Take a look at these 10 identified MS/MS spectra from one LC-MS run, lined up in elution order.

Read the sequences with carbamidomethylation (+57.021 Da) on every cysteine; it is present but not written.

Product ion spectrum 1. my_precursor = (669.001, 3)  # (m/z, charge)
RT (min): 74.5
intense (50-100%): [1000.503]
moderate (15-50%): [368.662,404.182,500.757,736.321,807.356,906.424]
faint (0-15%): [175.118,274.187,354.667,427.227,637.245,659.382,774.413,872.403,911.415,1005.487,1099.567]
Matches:
#1 HANPCGVAVVPEDEGGIRK (good)
Intensity explained: 94% | Bonds covered: 7 of 18 | Protein match: Bifunctional purine biosynthesis protein PurH (purH, Q88DK3)
Assigned peaks: 1000.503 y9 | 500.757 y9 2+ | 807.356 b8 | 906.424 b9 | 404.182 b8 2+ | 368.662 b7 2+ | 736.321 b7 | 1005.487 b10 | 774.413 y7 | 637.245 b6 | 1099.567 y10 | 659.382 y6

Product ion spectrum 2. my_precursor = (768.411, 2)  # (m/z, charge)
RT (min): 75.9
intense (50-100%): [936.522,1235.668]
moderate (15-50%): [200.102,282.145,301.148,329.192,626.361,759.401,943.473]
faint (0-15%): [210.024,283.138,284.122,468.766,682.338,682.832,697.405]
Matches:
#1 QATPTTPAAAPTVPGR (good)
Intensity explained: 81% | Bonds covered: 6 of 15 | Protein match: Tim44-like domain-containing protein (PP_5353, Q88C30)
Assigned peaks: 936.522 y10 | 1235.668 y13 | 626.361 y6 | 200.102 b2 | 329.192 y3 | 301.148 b3 | 759.401 p-H2O 2+ | 283.138 b3-H2O | 468.766 y10 2+ | 284.122 b3-NH3 | 697.405 y7

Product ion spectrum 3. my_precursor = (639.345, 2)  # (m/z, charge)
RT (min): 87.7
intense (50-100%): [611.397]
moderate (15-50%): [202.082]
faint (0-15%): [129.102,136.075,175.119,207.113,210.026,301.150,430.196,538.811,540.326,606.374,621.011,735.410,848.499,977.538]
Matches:
#1 SNVEIEGKFVR (firm)
Intensity explained: 35% | Bonds covered: 6 of 10 | Protein match: Elongation factor G 1 (fusA, Q88QN8)
Assigned peaks: 202.082 b2 | 175.119 y1 | 735.410 y6 | 977.538 y8 | 848.499 y7 | 606.374 y5 | 301.150 b3 | 430.196 b4 | 538.811 y9 2+

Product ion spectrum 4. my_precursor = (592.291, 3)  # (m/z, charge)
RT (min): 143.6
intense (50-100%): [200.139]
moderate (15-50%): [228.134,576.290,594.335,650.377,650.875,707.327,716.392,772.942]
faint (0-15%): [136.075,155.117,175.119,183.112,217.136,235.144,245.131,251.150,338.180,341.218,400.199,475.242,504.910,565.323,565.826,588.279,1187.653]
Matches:
#1 YVHLSPEELMTHYR (firm)
Intensity explained: 26% | Bonds covered: 8 of 13 | Protein match: Biosynthetic arginine decarboxylase (speA, Q88QC7)
Assigned peaks: 576.290 y4 | 707.327 y5 | 400.199 b3 | 338.180 y2 | 136.075 imm(Y) | 235.144 a2 | 245.131 b2-H2O | 504.910 y12 3+ | 588.279 y9 2+ | 475.242 y3 | 175.119 y1

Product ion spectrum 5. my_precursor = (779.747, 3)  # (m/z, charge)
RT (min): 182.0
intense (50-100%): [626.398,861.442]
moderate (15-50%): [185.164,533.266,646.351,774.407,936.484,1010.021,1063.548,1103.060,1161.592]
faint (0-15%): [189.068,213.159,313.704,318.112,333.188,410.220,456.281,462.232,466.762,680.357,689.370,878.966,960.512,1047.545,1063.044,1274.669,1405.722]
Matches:
#1 VLKDPEHLMLNSVSQLAEGTR (firm)
Intensity explained: 70% | Bonds covered: 14 of 20 | Protein match: ATP-dependent DEAD-box RNA helicase require for 50S ribosomal subunit biogenesis (srmB, Q88ED3)
Assigned peaks: 861.442 y8 | 533.266 y5 | 646.351 y6 | 185.164 a2 | 1161.592 y11 | 1063.548 b9 | 774.407 y7 | 1047.545 y10 | 333.188 y3 | 456.281 b4 | 1063.044 y19 2+ | 960.512 y9 | 466.762 b8 2+ | 462.232 y4 | 213.159 b2 | 1274.669 y12 | 680.357 b12-H2O 2+ | 410.220 b7 2+ | 1405.722 y13 | 689.370 b12 2+

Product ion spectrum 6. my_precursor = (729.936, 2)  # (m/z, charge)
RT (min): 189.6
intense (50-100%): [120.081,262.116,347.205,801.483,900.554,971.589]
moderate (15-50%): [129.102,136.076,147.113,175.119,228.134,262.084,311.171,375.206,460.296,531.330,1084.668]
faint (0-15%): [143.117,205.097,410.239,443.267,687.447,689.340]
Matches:
#1 FGGLLAVNGVALTVK (firm)
Intensity explained: 68% | Bonds covered: 8 of 14 | Protein match: Branched chain amino acid transporter-ATP binding subunit (livG, Q88NR7)
Assigned peaks: 262.116 b3 | 971.589 y10 | 900.554 y9 | 120.081 imm(F) | 801.483 y8 | 129.102 y1-H2O | 375.206 b4 | 1084.668 y11 | 228.134 internal GGL | 147.113 y1 | 687.447 y7 | 205.097 b2

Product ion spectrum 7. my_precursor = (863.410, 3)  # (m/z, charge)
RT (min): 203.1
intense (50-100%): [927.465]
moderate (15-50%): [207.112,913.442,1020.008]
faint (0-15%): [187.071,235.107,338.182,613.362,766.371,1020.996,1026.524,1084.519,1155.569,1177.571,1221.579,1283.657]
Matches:
#1 FSGEEGQPSASEVKEIFGEIEYR (good)
Intensity explained: 95% | Bonds covered: 10 of 22 | Protein match: Polyribonucleotide nucleotidyltransferase (pnp, Q88DW0)
Assigned peaks: 927.465 y16 2+ | 913.442 y7 | 1020.008 y18 2+ | 207.112 a2 | 1155.569 y9 | 1177.571 y21 2+ | 766.371 y6 | 1084.519 y19 2+ | 235.107 b2 | 1283.657 y10 | 338.182 y2 | 187.071 internal GE | 1026.524 y8

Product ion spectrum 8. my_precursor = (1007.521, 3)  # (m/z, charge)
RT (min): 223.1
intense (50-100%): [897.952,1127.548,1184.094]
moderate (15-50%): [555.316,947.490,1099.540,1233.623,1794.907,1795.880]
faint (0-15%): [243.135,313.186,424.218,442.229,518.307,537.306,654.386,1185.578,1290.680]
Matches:
#1 ELAQLVLGSTDVPYGDKVFHFGEPFVR (good)
Intensity explained: 85% | Bonds covered: 8 of 26 | Protein match: Lysine--tRNA ligase (lysS, Q88MS3)
Assigned peaks: 1127.548 y20 2+ | 1184.094 y21 2+ | 897.952 y15 2+ | 1233.623 y22 2+ | 1794.907 y15 | 947.490 y16 2+ | 555.316 b5 | 313.186 internal LAQ | 654.386 b6 | 442.229 b4 | 518.307 y4 | 424.218 b4-H2O | 537.306 b5-H2O | 243.135 b2

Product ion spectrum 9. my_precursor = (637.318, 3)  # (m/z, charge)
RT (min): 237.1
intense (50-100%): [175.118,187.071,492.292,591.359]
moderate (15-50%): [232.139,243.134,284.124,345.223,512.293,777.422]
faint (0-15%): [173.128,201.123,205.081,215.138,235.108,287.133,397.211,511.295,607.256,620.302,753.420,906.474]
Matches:
#1 LGPLMYAEEEGEVFLGR (firm)
Intensity explained: 80% | Bonds covered: 7 of 16 | Protein match: ATP-dependent zinc metalloprotease FtsH (ftsH, Q88DV1)
Assigned peaks: 492.292 y4 | 187.071 internal EG | 175.118 y1 | 591.359 y5 | 777.422 y7 | 345.223 y3 | 232.139 y2 | 512.293 b5 | 235.108 internal YA

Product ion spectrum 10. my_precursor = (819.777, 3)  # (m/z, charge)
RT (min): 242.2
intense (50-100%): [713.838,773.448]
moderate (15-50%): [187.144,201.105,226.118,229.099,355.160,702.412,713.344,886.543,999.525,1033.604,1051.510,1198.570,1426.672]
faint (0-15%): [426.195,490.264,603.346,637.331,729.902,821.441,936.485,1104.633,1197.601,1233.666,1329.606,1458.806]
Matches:
#1 MKQVGNVEIPQEAFLAVLRLDS (good)
Intensity explained: 41% | Bonds covered: 9 of 21 | Protein match: Elongation factor 4 (lepA, Q88MY7)
Assigned peaks: 773.448 y7 | 999.525 b9 | 702.412 y6 | 886.543 y8 | 355.160 internal PQE | 1033.604 y9 | 603.346 y5 | 729.902 y13 2+ | 1104.633 y10 | 426.195 internal PQEA | 1233.666 y11 | 1458.806 y13 | 490.264 y4

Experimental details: The sample was obtained from Pseudomonas putida KT2440. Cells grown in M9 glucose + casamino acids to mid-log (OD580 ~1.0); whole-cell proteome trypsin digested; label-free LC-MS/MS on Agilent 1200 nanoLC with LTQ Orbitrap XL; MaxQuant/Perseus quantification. The sample: strain: PaW85 (KT2440 isogenic); material: whole cells; genotype: rluA deletion; medium: M9 glucose + casamino acids; time: mid-log phase. The peptides result from digestion with trypsin. Acquisition instrument: LTQ Orbitrap XL.